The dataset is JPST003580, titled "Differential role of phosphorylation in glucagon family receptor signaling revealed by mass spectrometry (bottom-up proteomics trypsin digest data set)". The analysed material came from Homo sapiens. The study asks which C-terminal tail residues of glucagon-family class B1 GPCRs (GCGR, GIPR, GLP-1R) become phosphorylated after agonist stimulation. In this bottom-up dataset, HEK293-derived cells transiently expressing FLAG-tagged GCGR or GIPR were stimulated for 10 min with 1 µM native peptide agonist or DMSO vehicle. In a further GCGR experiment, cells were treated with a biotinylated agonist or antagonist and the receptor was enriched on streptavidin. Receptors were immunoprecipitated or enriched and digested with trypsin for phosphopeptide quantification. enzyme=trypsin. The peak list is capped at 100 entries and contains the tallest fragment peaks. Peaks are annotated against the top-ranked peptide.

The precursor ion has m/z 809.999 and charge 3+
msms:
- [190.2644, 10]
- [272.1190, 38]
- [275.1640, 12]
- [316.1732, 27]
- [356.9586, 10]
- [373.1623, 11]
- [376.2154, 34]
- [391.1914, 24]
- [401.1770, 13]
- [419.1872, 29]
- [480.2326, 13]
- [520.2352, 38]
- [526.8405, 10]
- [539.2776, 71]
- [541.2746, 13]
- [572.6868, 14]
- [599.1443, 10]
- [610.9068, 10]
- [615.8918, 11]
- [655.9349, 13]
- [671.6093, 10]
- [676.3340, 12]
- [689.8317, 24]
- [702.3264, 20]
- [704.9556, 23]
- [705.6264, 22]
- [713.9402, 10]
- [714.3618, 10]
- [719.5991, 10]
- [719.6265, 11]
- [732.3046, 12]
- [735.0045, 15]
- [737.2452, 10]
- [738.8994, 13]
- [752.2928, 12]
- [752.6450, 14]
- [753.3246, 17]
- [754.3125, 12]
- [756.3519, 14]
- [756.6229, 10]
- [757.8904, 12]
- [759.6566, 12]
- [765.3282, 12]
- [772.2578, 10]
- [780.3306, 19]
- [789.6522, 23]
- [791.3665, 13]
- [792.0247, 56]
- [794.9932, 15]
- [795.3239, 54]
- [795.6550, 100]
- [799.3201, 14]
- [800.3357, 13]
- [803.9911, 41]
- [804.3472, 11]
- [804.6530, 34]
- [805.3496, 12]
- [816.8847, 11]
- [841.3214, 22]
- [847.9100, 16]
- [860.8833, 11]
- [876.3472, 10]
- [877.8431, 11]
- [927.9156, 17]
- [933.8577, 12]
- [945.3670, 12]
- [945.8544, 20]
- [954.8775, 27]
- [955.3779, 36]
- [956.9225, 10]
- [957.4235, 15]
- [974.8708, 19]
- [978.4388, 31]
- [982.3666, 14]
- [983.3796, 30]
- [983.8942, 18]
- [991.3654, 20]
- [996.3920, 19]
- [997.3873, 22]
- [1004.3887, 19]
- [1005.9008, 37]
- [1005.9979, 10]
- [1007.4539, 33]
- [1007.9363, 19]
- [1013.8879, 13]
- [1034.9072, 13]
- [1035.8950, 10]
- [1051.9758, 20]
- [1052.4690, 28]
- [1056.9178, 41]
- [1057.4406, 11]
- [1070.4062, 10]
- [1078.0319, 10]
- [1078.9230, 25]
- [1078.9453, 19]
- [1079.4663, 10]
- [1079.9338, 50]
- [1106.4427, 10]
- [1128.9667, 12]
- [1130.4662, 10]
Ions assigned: no ion series assigned
Ranking: unassigned